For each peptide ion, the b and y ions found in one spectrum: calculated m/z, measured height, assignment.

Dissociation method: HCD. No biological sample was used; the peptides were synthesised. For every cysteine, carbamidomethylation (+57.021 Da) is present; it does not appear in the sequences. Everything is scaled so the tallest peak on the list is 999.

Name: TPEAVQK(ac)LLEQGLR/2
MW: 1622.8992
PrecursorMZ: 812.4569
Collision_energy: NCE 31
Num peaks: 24
175.119 110 y1
199.108 290 b2
288.203 30 y2
328.150 340 b3
345.224 180 y3
399.187 549 b4
473.283 300 y4
498.256 250 b5
563.833 30 y9 2+
602.326 380 y5
626.314 110 b6
715.410 480 y6
761.933 280 y13 2+
796.420 100 b7
828.494 589 y7
909.504 70 b8
998.599 629 y8
1022.588 30 b9
1126.658 999 y9
1151.631 20 b10
1225.726 490 y10
1296.763 360 y11
1425.806 190 y12
1522.859 10 y13

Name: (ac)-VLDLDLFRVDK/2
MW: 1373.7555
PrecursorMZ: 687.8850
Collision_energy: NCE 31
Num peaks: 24
147.113 150 y1
255.170 330 b2
262.140 370 y2
361.208 130 y3
370.197 599 b3
389.235 80 y6 2+
446.748 50 y7 2+
483.281 140 b4
503.290 509 y8 2+
507.785 10 b8 2+
517.309 220 y4
560.803 350 y9 2+
598.308 120 b5
617.346 999 y10 2+
664.378 420 y5
711.392 30 b6
777.462 430 y6
892.489 909 y7
1005.573 400 y8
1014.562 130 b8
1113.630 170 b9
1120.600 519 y9
1228.657 100 b10
1233.684 160 y10

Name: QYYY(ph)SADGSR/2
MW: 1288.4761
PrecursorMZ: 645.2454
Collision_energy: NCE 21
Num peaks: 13
175.119 20 y1
262.151 20 y2
292.129 80 b2
319.172 140 y3
434.199 160 y4
455.193 20 b3
499.684 999 y8 2+
505.237 110 y5
581.216 50 y9 2+
592.269 290 y6
835.298 340 y7
998.362 260 y8
1161.425 20 y9

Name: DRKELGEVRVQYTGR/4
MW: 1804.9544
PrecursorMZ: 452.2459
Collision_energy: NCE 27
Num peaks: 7
265.140 83 b4 2+
321.682 250 b5 2+
489.778 333 y8 2+
529.273 166 b4
554.299 250 y9 2+
582.810 999 y10 2+
639.352 166 y11 2+

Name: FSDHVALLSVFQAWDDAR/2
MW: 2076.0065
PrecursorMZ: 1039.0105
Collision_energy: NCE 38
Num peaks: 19
175.119 250 y1
246.156 999 y2
361.183 370 y3
476.210 40 y4
487.194 619 b4
586.262 400 b5
657.299 360 b6
662.289 50 y5
733.326 70 y6
770.383 140 b7
861.385 50 y7
883.467 50 b8
1008.453 160 y8
1107.522 100 y9
1194.554 310 y10
1307.638 240 y11
1420.722 130 y12
1491.759 270 y13
1590.828 50 y14

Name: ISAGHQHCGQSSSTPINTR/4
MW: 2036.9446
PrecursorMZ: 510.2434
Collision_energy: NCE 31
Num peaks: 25
175.119 40 y1
201.123 200 b2
276.167 40 y2
300.677 629 y5 2+
329.182 20 b4
351.201 30 y6 2+
359.495 10 b10 3+
388.505 10 b11 3+
390.210 460 y3
446.198 20 b8 2+
466.241 20 b5
474.709 30 b9 2+
503.294 290 y4
538.738 200 b10 2+
582.254 150 b11 2+
600.346 999 y5
625.770 80 b12 2+
669.286 40 b13 2+
701.394 40 y6
719.810 40 b14 2+
731.358 50 b7
788.426 40 y7
891.389 20 b8
948.410 20 b9
1076.469 10 b10

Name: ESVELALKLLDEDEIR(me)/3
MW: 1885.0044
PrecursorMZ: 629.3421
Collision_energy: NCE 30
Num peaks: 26
189.135 110 y1
217.082 190 b2
302.219 260 y2
316.150 80 b3
395.682 10 y6 2+
431.261 190 y3
445.193 60 b4
452.225 20 y7 2+
546.288 270 y4
558.277 10 b5
572.814 559 y9 2+
629.356 440 y10 2+
664.875 749 y11 2+
675.331 450 y5
721.417 779 y12 2+
785.938 729 y13 2+
790.358 999 y6
835.472 240 y14 2+
870.493 30 b8
878.988 110 y15 2+
903.442 769 y7
983.577 50 b9
1016.526 819 y8
1144.621 210 y9
1257.705 60 y10
1328.742 20 y11

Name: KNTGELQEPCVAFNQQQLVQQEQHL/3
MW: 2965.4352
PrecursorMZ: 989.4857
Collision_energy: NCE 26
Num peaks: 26
269.161 266 y2
397.219 133 y3
526.262 266 y4
530.257 266 b5
579.266 67 b10 2+
628.801 67 b11 2+
643.341 200 b6
654.321 400 y5
664.319 133 b12 2+
737.853 133 b13 2+
771.400 333 b7
782.379 666 y6
820.413 133 y13 2+
858.904 200 b15 2+
881.448 733 y7
900.442 999 b8
922.933 133 b16 2+
986.963 200 b17 2+
994.532 533 y8
1034.007 400 y17 2+
1043.505 133 b18 2+
1122.590 333 y9
1157.526 133 b10
1250.649 133 y10
1256.594 200 b11
1327.631 200 b12